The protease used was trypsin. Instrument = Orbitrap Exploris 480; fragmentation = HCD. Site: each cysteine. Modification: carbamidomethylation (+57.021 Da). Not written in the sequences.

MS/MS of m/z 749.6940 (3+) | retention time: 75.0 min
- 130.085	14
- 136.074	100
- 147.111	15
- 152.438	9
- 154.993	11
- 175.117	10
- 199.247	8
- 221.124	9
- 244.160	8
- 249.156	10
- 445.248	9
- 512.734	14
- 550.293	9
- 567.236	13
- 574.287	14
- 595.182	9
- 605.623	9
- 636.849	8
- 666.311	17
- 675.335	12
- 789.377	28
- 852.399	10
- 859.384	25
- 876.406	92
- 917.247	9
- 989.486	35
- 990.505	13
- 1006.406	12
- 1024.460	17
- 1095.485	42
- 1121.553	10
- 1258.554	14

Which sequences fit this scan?
SQVHDVSVDGAYLSNTENGVR (very high)

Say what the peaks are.
136.07 (immonium Y), 876.41 (y8), 1095.49 (b11), 989.49 (y9), 789.38 (y7), 859.38 (y8-NH3), 1024.46 (b10), 666.31 (b6), 574.29 (y5), 1258.55 (b12), 512.73 (b10 2+), 675.34 (y6), 175.12 (y1), 852.40 (b8), 445.25 (y4)

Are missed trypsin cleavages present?
There are none.

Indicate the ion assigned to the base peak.
The peak at m/z 136.074 is immonium Y: the immonium ion of tyrosine.

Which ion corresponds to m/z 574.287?
m/z 574.287 is labelled y5, which refers to the last 5 residues (ENGVR), charge 1+.

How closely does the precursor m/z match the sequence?
By calculation the m/z is 749.6927, which means an error of +1.7 ppm.